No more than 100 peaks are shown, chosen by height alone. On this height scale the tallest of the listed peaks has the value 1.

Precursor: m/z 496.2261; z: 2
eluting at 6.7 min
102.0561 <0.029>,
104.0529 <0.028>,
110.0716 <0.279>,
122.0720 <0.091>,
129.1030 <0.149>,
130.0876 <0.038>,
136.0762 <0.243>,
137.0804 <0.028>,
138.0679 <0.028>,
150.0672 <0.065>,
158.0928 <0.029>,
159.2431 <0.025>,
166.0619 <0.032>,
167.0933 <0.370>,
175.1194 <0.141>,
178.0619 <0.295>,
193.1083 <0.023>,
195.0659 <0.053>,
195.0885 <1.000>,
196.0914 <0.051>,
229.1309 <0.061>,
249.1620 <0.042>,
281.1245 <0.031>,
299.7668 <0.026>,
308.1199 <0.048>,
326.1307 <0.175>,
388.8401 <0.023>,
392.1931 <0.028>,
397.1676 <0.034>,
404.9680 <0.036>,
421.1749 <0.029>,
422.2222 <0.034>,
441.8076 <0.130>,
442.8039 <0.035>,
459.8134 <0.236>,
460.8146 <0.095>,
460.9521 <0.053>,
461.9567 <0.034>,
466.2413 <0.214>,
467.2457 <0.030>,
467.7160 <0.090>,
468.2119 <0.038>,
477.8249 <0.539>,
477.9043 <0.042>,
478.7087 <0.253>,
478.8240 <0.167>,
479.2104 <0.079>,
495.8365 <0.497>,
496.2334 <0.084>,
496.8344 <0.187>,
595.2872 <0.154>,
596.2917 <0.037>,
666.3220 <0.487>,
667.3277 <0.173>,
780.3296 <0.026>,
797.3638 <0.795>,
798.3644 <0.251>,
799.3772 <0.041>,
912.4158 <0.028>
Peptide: GHMAEGYAR 99%
Theoretical neutral mass: 990.4341 Da
Explained intensity: 58%
Cleavages seen: 6 of 8
From protein: Acetolactate synthase catalytic subunit, mitochondrial (ILV2, P07342)
Position in protein: 143-151
Species: Saccharomyces cerevisiae
Precursor neutral mass: 990.438 Da
Termini: one end was not made by the enzyme
Peak assignments: imm. E at 102.0561, imm. M at 104.0529, imm. H at 110.0716, imm. Y at 136.0762, imm. Y 13C at 137.0804, y1-NH3 at 158.0928, a2 at 167.0933, y1 at 175.1194, b2 at 195.0885, b2 13C at 196.0914, y2-NH3 at 229.1309, b3-H2O at 308.1199, b3 at 326.1307, y3-NH3 at 392.1931, b4 at 397.1676, AEGY internal at 421.1749, y4 at 466.2413, y4 13C at 467.2457, y8++ at 467.7160, y5 at 595.2872, y5 13C at 596.2917, y6 at 666.3220, y6 13C at 667.3277, y7-NH3 at 780.3296, y7 at 797.3638, y7 13C at 798.3644

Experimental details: The sample originates from Saccharomyces cerevisiae. Recorded for this sample: material: mitochondria; genotype: wild type; method: Orbitrap Exploris 480, DDA positive mode. Proteins were cut into peptides with trypsin. Which fragmentation method? HCD.